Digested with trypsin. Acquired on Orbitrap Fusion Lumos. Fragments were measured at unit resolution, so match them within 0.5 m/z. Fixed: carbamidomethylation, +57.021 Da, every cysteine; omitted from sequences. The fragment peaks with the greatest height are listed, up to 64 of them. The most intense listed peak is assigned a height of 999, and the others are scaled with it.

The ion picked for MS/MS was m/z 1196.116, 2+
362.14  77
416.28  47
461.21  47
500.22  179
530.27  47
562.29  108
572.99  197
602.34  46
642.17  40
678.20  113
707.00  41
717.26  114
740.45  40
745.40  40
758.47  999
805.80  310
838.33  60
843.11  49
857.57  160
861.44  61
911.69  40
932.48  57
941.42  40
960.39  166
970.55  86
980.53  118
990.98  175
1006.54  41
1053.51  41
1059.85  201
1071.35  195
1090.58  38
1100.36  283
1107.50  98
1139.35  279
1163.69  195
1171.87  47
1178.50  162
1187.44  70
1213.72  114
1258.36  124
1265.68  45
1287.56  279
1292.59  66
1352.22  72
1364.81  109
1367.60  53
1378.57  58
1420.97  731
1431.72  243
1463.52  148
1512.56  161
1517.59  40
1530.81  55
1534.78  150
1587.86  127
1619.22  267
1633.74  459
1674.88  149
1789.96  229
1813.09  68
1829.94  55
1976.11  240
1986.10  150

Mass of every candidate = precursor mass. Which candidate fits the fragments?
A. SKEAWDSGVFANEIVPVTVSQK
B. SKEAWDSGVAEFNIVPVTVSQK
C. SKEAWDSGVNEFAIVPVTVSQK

Select A (SKEAWDSGVFANEIVPVTVSQK). The b and y ion matches total 25 for A, 21 for B and 21 for C.

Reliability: 99%
Interpreted peaks: {"362.14": "y3", "461.21": "y4", "562.29": "y5", "758.47": "y7", "857.57": "y8", "970.55": "y9", "1213.72": "y11", "1431.72": "y13", "1530.81": "y14", "1587.86": "y15", "1674.88": "y16", "1789.96": "y17", "1976.11": "y18", "416.28": "b4", "602.34": "b5", "717.26": "b6", "861.44": "b8", "960.39": "b9", "1107.50": "b10", "1178.50": "b11", "1292.59": "b12", "1534.78": "b14", "1633.74": "b15", "1829.94": "b17", "740.45": "y7-H2O", "1090.58": "b10-NH3", "1517.59": "b14-NH3", "932.48": "a9"}